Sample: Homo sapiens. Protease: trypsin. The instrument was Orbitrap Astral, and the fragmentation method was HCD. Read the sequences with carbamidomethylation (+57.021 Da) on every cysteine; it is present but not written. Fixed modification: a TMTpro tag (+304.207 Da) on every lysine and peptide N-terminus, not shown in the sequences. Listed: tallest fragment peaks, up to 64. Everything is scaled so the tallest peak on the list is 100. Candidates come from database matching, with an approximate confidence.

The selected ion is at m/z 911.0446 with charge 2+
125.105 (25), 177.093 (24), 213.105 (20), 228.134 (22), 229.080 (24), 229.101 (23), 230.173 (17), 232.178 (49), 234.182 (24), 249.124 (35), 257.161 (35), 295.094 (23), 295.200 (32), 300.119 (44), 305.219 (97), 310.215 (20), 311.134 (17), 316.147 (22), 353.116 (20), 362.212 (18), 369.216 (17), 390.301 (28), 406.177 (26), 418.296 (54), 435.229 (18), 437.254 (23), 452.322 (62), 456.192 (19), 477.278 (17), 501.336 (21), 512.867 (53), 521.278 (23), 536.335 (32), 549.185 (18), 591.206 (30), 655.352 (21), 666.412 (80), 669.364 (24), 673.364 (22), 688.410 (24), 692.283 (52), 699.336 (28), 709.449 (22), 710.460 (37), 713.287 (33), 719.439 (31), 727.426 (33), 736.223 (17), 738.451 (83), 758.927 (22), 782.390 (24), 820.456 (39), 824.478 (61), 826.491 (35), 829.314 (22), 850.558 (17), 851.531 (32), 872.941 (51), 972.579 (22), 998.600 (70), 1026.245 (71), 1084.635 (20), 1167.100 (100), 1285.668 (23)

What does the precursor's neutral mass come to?
That works out to 1820.075 Da: (m/z − 1.00728) × 2.

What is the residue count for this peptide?
Number of residues: 10.

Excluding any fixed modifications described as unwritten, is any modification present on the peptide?
No, there is none to report.

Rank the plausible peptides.
#1 LFTALFPFEK [almost certain, 99%]

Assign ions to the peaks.
y3 at 727.43; y4 at 824.48; y6 at 1084.64; b1 at 418.30; b3 at 666.41; b4-H2O at 719.44; a1 at 390.30

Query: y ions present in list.
y3, y4 and y6.